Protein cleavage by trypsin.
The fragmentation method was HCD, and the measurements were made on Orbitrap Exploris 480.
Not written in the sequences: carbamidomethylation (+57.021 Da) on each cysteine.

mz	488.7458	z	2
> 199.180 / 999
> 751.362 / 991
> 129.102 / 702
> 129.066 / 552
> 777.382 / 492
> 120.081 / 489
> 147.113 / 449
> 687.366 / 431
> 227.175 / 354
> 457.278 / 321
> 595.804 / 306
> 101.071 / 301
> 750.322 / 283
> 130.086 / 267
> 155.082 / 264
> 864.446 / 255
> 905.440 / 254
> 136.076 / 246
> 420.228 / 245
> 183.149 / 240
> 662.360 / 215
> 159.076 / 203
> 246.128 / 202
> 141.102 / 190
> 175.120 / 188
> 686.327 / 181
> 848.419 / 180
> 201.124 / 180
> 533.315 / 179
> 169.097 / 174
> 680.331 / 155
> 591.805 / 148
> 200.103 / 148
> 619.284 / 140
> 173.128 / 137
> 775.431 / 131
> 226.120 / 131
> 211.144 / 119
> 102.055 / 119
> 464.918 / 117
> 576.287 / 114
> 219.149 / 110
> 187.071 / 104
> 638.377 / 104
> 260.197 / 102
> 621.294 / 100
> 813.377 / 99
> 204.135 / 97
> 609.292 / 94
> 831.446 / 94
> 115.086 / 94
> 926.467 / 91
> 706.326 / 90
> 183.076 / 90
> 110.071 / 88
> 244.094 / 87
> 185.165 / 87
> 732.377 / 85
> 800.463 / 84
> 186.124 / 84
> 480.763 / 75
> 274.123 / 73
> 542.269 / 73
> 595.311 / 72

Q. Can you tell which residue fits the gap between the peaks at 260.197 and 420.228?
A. Spacing 160.031 -> cysteine (C) with carbamidomethylation, residue mass 160.031.

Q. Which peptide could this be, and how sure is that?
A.
* AGADEICIK: probable

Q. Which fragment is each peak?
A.
129.102 y(1)-H2O
129.066 b(2)
777.382 y(6)
147.113 y(1)
101.071 a(2)
130.086 y(1)-NH3
905.440 y(8)
420.228 y(3)
662.360 y(5)
848.419 y(7)
533.315 y(4)
200.103 b(3)
102.055 immonium E
260.197 y(2)
244.094 int. GAD

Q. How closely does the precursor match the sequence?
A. Against the calculated m/z of 488.7420, the error is +7.7 ppm.

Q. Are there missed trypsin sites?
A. None.

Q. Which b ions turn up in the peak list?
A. b2 and b3.

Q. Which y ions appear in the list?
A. y1, y2, y3, y4, y5, y6, y7 and y8.